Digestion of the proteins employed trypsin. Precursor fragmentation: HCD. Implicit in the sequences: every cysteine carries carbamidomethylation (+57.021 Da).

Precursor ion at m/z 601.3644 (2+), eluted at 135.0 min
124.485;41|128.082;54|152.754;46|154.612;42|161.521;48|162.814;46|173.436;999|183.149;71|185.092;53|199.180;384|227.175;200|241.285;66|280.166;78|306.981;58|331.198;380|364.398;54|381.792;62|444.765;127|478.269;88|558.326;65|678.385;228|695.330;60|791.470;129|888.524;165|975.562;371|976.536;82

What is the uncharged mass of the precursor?
M = (m/z − 1.00728) × 2 = 1200.714 Da.

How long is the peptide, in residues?
It contains 11 residues.

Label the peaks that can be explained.
331.198 y(3)+, 478.269 y(4)+, 678.385 y(6)+, 791.470 y(7)+, 888.524 y(8)+, 444.765 y(8)++, 975.562 y(9)+, 227.175 b(2)+, 199.180 a(2)+, 185.092 int. SP

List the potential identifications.
  LLSPLSLFPSK 0.99